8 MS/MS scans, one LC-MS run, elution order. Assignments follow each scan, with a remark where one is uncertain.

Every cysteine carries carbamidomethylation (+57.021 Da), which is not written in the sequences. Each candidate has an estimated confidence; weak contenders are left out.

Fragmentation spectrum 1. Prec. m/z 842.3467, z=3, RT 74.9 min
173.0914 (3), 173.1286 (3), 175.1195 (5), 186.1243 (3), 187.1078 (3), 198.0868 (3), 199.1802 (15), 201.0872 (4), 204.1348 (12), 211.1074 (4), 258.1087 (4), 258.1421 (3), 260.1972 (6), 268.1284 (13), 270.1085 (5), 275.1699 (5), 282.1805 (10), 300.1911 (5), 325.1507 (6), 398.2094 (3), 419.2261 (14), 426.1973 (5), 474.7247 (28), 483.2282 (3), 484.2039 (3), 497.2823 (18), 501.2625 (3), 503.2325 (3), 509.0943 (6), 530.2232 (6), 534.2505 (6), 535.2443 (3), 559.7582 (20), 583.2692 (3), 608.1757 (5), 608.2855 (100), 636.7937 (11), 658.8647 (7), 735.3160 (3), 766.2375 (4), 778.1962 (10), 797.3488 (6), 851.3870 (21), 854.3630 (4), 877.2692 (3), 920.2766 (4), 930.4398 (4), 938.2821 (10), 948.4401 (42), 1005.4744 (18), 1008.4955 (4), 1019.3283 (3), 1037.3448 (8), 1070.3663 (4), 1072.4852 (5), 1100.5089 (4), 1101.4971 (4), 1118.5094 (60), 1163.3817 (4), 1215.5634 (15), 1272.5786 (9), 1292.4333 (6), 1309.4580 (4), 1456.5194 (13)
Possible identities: unknown

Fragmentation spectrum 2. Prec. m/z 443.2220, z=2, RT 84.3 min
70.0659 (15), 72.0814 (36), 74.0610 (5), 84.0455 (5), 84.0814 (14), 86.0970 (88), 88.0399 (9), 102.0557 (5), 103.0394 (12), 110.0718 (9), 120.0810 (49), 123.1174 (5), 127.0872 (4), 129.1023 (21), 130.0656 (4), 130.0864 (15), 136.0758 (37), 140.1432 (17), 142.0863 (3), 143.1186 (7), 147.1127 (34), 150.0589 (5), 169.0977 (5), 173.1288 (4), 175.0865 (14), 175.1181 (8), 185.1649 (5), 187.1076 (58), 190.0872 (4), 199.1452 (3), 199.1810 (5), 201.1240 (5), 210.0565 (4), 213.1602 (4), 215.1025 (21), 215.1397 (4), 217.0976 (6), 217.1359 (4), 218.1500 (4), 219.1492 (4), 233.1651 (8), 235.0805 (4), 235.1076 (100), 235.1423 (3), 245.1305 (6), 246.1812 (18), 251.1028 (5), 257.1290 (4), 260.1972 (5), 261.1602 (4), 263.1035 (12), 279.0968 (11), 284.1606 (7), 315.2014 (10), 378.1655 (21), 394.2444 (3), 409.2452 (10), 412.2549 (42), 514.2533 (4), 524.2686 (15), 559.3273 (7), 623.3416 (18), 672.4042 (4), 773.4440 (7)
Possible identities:
1. DFVDYVK - probable
Error: +1.7 ppm
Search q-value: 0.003
Organism: Caenorhabditis elegans
Interpreted peaks:
70.0659 15 unknown
72.0814 36 Imm-V
74.0610 5 unknown
84.0455 5 unknown
84.0814 14 Imm-K-NH3
86.0970 88 unknown
88.0399 9 a1
102.0557 5 unknown
103.0394 12 unknown
110.0718 9 unknown
120.0810 49 Imm-F
123.1174 5 unknown
127.0872 4 unknown
129.1023 21 y1-H2O
130.0656 4 unknown
130.0864 15 y1-NH3
136.0758 37 Imm-Y
140.1432 17 unknown
142.0863 3 unknown
143.1186 7 unknown
147.1127 34 y1
150.0589 5 unknown
169.0977 5 unknown
173.1288 4 unknown
175.0865 14 unknown
175.1181 8 unknown
185.1649 5 unknown
187.1076 58 unknown
190.0872 4 unknown
199.1452 3 unknown
199.1810 5 unknown
201.1240 5 unknown
210.0565 4 unknown
213.1602 4 unknown
215.1025 21 unknown
215.1397 4 unknown
217.0976 6 unknown
217.1359 4 unknown
218.1500 4 unknown
219.1492 4 unknown
233.1651 8 unknown
235.0805 4 unknown
235.1076 100 a2
235.1423 3 unknown
245.1305 6 unknown
246.1812 18 y2
251.1028 5 unknown
257.1290 4 unknown
260.1972 5 unknown
261.1602 4 unknown
263.1035 12 b2
279.0968 11 unknown
284.1606 7 unknown
315.2014 10 unknown
378.1655 21 internal-VDY
394.2444 3 unknown
409.2452 10 y3
412.2549 42 unknown
514.2533 4 unknown
524.2686 15 y4
559.3273 7 unknown
623.3416 18 y5
672.4042 4 unknown
773.4440 7 unknown
Likely interfering peptide: DVLFPPAK [z=2] - b2 215.1025, y2 218.1500, y3 315.2014, y4 412.2549, y5 559.3273, y6 672.4042

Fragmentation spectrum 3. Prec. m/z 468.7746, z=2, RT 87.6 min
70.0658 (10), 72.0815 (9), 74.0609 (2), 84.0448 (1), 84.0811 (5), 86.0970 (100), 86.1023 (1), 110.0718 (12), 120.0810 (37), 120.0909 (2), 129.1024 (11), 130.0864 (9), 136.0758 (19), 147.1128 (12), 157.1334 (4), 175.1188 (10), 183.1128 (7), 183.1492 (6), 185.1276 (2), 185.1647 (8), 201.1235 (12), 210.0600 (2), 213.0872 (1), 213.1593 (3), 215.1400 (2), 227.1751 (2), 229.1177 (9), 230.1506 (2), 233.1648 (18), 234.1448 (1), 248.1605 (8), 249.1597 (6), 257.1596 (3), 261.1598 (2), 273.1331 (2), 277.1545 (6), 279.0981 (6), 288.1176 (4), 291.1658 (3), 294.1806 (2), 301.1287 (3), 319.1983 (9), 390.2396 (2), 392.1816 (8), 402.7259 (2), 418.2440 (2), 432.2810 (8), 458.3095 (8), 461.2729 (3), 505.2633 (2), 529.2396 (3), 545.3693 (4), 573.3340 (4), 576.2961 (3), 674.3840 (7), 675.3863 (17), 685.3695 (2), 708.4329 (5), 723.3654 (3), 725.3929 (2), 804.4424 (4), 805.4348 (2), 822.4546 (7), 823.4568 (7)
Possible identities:
1. LDYLLATK - secure
Error: +2.0 ppm
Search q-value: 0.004
Organism: Caenorhabditis elegans
Interpreted peaks:
70.0658 10 unknown
72.0815 9 unknown
74.0609 2 Imm-T
84.0448 1 unknown
84.0811 5 Imm-K-NH3
86.0970 100 Imm-L/I
86.1023 1 unknown
110.0718 12 unknown
120.0810 37 unknown
120.0909 2 unknown
129.1024 11 y1-H2O
130.0864 9 y1-NH3
136.0758 19 Imm-Y
147.1128 12 y1
157.1334 4 internal-LA-CO
175.1188 10 unknown
183.1128 7 unknown
183.1492 6 unknown
185.1276 2 internal-LA
185.1647 8 unknown
201.1235 12 a2
210.0600 2 unknown
213.0872 1 unknown
213.1593 3 unknown
215.1400 2 unknown
227.1751 2 internal-LL
229.1177 9 b2
230.1506 2 y2-H2O
233.1648 18 unknown
234.1448 1 unknown
248.1605 8 y2
249.1597 6 internal-YL-CO
257.1596 3 unknown
261.1598 2 unknown
273.1331 2 unknown
277.1545 6 internal-YL
279.0981 6 internal-DY
288.1176 4 unknown
291.1658 3 unknown
294.1806 2 unknown
301.1287 3 unknown
319.1983 9 y3
390.2396 2 internal-YLL
392.1816 8 b3
402.7259 2 unknown
418.2440 2 unknown
432.2810 8 y4
458.3095 8 unknown
461.2729 3 internal-YLLA
505.2633 2 b4
529.2396 3 unknown
545.3693 4 y5
573.3340 4 unknown
576.2961 3 unknown
674.3840 7 unknown
675.3863 17 unknown
685.3695 2 unknown
708.4329 5 y6
723.3654 3 unknown
725.3929 2 unknown
804.4424 4 unknown
805.4348 2 unknown
822.4546 7 unknown
823.4568 7 y7

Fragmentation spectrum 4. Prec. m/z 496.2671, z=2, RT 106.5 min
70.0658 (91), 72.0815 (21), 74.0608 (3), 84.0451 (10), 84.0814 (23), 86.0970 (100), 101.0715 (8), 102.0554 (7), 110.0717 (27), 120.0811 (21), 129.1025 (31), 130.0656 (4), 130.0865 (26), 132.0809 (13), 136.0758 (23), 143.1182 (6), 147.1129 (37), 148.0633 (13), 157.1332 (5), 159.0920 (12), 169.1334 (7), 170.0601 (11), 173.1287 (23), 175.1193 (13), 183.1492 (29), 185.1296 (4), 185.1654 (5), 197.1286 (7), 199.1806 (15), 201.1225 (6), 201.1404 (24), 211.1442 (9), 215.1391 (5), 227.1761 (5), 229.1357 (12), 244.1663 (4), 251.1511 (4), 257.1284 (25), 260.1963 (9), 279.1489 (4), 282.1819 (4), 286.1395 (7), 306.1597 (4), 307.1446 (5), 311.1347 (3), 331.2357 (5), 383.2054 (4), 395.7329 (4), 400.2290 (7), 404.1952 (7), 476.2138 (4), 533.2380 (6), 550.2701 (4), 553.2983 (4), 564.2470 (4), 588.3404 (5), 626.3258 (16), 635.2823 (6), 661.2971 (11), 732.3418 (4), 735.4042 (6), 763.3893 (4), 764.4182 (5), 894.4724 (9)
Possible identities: no reliable match

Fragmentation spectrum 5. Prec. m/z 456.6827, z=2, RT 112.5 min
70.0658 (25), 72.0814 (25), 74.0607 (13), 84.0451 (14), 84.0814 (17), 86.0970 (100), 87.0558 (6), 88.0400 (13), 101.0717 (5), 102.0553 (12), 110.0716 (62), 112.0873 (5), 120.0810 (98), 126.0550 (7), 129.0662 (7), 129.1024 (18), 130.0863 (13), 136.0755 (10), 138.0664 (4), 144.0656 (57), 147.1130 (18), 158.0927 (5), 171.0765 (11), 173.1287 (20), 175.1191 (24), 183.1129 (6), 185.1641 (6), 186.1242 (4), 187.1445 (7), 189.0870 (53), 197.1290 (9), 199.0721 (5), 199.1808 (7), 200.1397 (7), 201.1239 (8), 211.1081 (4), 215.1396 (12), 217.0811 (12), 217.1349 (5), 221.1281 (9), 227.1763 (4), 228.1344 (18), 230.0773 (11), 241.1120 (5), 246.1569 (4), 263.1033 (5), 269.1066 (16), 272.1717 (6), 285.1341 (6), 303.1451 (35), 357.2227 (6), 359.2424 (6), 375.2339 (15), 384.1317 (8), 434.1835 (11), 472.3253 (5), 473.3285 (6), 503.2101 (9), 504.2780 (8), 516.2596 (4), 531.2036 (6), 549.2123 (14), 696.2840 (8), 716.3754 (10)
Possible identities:
1. DTFDMHF - uncertain
Interpreted peaks:
70.0658 25 unknown
72.0814 25 unknown
74.0607 13 Imm-T
84.0451 14 unknown
84.0814 17 unknown
86.0970 100 unknown
87.0558 6 unknown
88.0400 13 a1
101.0717 5 unknown
102.0553 12 unknown
110.0716 62 Imm-H
112.0873 5 unknown
120.0810 98 Imm-F
126.0550 7 unknown
129.0662 7 unknown
129.1024 18 unknown
130.0863 13 unknown
136.0755 10 unknown
138.0664 4 unknown
144.0656 57 unknown
147.1130 18 unknown
158.0927 5 unknown
171.0765 11 unknown
173.1287 20 unknown
175.1191 24 unknown
183.1129 6 unknown
185.1641 6 unknown
186.1242 4 unknown
187.1445 7 unknown
189.0870 53 a2
197.1290 9 unknown
199.0721 5 b2-H2O
199.1808 7 unknown
200.1397 7 unknown
201.1239 8 unknown
211.1081 4 unknown
215.1396 12 unknown
217.0811 12 b2
217.1349 5 unknown
221.1281 9 unknown
227.1763 4 unknown
228.1344 18 unknown
230.0773 11 unknown
241.1120 5 unknown
246.1569 4 unknown
263.1033 5 unknown
269.1066 16 unknown
272.1717 6 unknown
285.1341 6 y2-H2O
303.1451 35 y2
357.2227 6 unknown
359.2424 6 unknown
375.2339 15 unknown
384.1317 8 internal-DMH
434.1835 11 y3
472.3253 5 unknown
473.3285 6 unknown
503.2101 9 unknown
504.2780 8 unknown
516.2596 4 unknown
531.2036 6 y4-H2O
549.2123 14 y4
696.2840 8 y5
716.3754 10 unknown

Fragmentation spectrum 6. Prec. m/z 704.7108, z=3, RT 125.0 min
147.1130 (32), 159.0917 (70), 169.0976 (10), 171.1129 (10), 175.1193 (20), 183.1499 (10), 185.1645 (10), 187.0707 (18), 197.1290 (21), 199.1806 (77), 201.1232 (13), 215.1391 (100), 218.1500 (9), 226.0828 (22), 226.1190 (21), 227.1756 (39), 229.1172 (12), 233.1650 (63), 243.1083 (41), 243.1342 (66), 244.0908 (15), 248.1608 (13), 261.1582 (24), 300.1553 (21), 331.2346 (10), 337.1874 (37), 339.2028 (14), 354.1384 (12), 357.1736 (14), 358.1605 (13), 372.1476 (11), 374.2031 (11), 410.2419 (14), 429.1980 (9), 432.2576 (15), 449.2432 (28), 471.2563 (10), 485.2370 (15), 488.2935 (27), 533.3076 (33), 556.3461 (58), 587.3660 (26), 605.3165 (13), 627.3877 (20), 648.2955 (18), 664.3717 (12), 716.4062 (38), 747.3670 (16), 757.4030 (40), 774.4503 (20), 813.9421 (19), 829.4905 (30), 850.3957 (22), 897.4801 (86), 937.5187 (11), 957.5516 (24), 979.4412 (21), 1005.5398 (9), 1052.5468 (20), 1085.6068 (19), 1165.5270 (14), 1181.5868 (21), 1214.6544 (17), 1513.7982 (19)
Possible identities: none found

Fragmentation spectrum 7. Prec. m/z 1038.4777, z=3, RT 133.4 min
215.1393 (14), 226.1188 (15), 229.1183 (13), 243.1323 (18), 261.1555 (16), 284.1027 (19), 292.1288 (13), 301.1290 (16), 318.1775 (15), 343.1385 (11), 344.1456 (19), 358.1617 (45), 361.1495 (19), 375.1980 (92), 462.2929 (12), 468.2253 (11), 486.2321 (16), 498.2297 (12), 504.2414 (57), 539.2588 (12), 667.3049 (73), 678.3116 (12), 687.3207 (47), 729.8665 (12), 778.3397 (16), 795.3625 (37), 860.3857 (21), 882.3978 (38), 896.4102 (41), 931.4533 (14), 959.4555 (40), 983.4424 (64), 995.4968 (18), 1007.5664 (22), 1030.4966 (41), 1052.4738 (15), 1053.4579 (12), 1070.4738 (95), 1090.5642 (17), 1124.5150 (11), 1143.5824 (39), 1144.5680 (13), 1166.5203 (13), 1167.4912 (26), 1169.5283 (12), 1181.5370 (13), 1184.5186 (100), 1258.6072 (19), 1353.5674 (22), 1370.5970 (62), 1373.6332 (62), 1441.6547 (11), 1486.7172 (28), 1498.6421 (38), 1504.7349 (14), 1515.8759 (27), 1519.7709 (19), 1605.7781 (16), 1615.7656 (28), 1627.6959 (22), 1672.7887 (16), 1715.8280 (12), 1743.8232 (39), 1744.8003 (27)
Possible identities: no peptide assigned

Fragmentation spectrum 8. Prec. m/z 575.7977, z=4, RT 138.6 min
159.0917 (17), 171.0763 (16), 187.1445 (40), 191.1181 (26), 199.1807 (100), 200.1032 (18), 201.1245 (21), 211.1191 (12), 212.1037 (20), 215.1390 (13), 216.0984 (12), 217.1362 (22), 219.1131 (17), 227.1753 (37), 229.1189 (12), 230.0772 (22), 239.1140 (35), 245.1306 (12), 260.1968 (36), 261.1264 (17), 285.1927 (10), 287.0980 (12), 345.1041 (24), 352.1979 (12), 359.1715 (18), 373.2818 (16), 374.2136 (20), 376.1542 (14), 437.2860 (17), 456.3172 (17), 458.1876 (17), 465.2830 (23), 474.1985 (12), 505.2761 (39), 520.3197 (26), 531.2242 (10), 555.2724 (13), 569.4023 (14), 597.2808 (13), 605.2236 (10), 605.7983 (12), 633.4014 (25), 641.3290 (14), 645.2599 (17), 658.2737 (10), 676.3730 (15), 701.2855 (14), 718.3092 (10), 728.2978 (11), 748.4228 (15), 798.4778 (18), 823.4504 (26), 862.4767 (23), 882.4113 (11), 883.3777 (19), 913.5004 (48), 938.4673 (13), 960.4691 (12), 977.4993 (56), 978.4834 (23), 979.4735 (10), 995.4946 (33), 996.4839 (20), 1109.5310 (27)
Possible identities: not identified

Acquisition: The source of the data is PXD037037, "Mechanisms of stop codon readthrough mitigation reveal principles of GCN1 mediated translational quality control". The study covers Caenorhabditis elegans and Homo sapiens. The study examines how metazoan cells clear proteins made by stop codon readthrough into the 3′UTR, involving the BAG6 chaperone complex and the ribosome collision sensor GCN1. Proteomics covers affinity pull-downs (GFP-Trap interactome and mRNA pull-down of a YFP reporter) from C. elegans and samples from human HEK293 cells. Proteolysis: trypsin. Fragmentation: HCD; instrument: Q Exactive HF.